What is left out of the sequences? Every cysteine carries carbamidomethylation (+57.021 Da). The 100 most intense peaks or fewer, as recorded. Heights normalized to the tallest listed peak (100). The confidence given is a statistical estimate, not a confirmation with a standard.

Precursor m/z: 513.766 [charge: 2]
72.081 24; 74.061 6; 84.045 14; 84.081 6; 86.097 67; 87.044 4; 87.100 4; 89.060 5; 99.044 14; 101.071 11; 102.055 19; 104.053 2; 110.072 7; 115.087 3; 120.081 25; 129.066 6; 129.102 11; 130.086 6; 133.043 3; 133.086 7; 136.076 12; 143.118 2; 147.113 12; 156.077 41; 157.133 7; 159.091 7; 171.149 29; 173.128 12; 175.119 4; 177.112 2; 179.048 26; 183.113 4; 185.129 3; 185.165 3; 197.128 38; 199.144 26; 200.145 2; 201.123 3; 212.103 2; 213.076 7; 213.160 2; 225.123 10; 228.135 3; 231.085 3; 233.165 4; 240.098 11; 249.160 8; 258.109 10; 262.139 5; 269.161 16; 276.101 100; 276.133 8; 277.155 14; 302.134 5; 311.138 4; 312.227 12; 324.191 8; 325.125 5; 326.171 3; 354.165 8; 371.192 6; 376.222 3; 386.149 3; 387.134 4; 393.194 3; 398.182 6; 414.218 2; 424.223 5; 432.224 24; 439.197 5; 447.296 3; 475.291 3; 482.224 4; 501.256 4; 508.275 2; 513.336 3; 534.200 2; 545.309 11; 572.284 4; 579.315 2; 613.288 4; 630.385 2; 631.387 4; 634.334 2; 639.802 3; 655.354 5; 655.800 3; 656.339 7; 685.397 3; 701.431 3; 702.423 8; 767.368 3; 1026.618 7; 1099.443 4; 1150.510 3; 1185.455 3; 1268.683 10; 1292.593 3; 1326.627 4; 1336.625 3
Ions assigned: 84.05 a1, 86.10 immonium L/I, 87.10 immonium L/I 13C, 101.07 immonium Q, 102.06 immonium E, 175.12 y1, 197.13 a2, 225.12 b2, 326.17 a3, 354.17 b3, 393.19 y6-17^2+, 482.22 b4, 545.31 y4, 655.35 y5-18, 656.34 y5-17
Best hit: [-17.0265]-QLEQELQR
Probability correct: 60%
Next best: [-17.0265]-QLEQEIQR, probability 25%
These differ only by I and L, which have the same mass.

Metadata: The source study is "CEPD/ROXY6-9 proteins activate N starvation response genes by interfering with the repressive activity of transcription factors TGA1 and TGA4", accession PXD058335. In terms of species, the sample is from Arabidopsis thaliana. The sample: strain: Col-0; material: root; treatment: biotin 150 µM, 1 h; extract: streptavidin pull-down of biotinylated proteins. Protein digestion was performed with trypsin. Mass spectrometer: Q Exactive HF. Peaks come from MaxQuant's processed lists, in which most multiply charged fragments are given as 1+.